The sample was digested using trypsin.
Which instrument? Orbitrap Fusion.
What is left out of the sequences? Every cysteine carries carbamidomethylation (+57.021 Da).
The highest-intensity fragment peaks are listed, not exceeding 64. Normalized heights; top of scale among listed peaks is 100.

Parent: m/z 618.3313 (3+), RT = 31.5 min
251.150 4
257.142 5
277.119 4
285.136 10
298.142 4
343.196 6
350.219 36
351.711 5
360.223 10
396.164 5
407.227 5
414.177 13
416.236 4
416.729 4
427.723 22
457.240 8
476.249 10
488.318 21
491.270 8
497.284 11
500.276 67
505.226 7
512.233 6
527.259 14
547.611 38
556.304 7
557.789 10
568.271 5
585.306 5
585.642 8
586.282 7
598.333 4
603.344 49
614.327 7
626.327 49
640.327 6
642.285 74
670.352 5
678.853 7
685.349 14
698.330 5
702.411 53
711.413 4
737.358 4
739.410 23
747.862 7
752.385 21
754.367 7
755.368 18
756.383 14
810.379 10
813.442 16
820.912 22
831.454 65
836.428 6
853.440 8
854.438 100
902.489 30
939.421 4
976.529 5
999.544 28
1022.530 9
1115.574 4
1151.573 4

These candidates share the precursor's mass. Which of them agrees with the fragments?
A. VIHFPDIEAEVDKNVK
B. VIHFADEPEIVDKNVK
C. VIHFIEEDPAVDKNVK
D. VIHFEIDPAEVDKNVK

D
Matched b and y ions: 16 for A, 11 for B, 13 for C and 24 for D.

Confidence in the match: firm, 99%
Fragment matches: b7 at 854.438 | y9^2+ at 500.276 | y7 at 831.454 | y6 at 702.411 | y5 at 603.344 | b5 at 626.327 | y14^3+ at 547.611 | b3 at 350.219 | y8 at 902.489 | y9 at 999.544 | b6 at 739.410 | b7^2+ at 427.723 | y14^2+ at 820.912 | y4 at 488.318 | y13^2+ at 752.385 | y7-18 at 813.442 | internal-IHFE at 527.259 | internal-HFE at 414.177 | b4 at 497.284 | y10^2+ at 557.789 | internal-HF at 285.136 | b8^2+ at 476.249 | y3 at 360.223 | b9 at 1022.530 | y15^3+ M+1 at 585.642 | y9-18^2+ at 491.270 | internal-VDKN at 457.240 | y12^2+ at 678.853 | internal-FEID at 505.226 | y11^2+ at 614.327 | internal-PAEVDK at 640.327 | b7-18 at 836.428 | internal-PAEVD at 512.233 | y3-17 at 343.196 | y6^2+ at 351.711 | y15^3+ at 585.306 | internal-HFE-18 at 396.164 | y7-18^2+ at 407.227 | y7^2+ at 416.236 | a5 at 598.333 | internal-IH at 251.150 | b10 at 1151.573 | a6 at 711.413 | internal-FE at 277.119